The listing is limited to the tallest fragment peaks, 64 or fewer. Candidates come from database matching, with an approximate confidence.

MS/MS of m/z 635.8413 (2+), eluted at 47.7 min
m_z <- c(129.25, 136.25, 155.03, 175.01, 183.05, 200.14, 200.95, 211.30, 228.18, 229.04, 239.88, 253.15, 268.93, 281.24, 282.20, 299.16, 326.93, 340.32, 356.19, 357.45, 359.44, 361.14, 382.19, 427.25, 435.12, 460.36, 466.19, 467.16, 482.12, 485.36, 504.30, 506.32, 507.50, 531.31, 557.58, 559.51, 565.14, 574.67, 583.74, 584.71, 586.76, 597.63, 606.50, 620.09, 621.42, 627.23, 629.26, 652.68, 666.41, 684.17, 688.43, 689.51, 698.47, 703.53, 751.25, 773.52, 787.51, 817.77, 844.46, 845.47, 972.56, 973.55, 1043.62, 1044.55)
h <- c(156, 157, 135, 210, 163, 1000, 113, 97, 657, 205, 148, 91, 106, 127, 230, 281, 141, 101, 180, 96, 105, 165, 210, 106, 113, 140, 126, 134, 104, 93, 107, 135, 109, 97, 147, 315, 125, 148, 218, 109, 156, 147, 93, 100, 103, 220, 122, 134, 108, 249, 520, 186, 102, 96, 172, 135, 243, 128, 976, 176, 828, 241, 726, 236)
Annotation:
m/z 200.14: a2
m/z 228.18: b2
m/z 281.24: b3-H2O
m/z 282.20: b3-NH3
m/z 299.16: b3
m/z 356.19: b4
m/z 361.14: y3
m/z 427.25: b5
m/z 460.36: y4
m/z 466.19: b6-H2O
m/z 559.51: y5
m/z 688.43: y6
m/z 689.51: y6 iso1
m/z 787.51: y7
m/z 844.46: y8
m/z 845.47: y8 iso1
m/z 972.56: y10
m/z 973.55: y10 iso1
m/z 1043.62: y11
m/z 1044.55: y11 iso1
Possible peptides:
1. NLAGAGVEVVADR: 0.99
Precursor mass error: +0.3 ppm
Explained intensity: 56%
Bonds covered: 9 of 12
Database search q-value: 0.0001
Stretches of unproven order: N1-L2, A11-R13

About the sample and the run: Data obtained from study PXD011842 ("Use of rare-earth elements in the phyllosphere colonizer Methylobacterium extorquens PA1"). The material is from Methylorubrum extorquens PA1. Sample details: strain: PA1; material: bacterial cells; setting: in planta (Arabidopsis thaliana phyllosphere). The digestion used trypsin. The instrument in this experiment was Orbitrap Fusion; ions were fragmented by HCD. Fragment tolerance: 0.5 m/z.